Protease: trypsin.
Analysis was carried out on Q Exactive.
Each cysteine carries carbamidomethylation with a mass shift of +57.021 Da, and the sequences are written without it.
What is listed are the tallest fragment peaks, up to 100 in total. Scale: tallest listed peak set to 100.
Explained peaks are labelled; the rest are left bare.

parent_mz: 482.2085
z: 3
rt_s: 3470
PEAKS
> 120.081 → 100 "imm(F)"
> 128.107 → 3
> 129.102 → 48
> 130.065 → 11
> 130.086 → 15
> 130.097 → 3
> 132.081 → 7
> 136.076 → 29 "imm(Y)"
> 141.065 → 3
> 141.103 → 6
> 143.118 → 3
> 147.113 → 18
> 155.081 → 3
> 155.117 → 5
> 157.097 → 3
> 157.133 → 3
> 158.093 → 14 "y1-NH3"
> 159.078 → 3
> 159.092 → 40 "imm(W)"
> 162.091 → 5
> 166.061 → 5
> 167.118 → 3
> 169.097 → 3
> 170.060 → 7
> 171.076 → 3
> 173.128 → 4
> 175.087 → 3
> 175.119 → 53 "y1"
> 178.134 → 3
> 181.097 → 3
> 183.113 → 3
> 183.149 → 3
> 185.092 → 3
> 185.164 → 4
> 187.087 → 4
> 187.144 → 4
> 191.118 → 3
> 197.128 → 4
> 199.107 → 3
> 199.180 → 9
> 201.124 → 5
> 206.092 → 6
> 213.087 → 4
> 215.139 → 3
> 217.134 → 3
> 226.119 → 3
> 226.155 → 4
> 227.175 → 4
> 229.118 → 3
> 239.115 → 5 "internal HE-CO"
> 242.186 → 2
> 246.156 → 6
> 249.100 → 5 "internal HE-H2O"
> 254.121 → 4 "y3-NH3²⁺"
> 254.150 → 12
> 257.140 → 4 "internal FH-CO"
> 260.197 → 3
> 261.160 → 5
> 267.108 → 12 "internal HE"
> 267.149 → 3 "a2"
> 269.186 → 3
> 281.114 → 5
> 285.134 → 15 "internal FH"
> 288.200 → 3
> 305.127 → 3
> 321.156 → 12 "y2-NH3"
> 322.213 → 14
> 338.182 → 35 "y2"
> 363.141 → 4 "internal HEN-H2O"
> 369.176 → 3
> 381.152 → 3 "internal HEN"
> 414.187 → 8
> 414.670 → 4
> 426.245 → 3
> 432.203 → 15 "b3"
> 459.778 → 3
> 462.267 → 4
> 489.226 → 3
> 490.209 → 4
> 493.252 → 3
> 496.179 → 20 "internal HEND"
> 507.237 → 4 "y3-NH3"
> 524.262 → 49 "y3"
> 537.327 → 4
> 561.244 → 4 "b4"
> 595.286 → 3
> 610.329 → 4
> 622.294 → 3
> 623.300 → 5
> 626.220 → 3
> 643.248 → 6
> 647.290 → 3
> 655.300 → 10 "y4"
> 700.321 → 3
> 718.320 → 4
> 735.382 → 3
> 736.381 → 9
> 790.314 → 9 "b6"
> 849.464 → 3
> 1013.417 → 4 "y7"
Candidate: FFHENDMWYR [near certain, 99%]
Calculated monoisotopic mass: 1443.6030 Da
Bonds covered: 6 of 9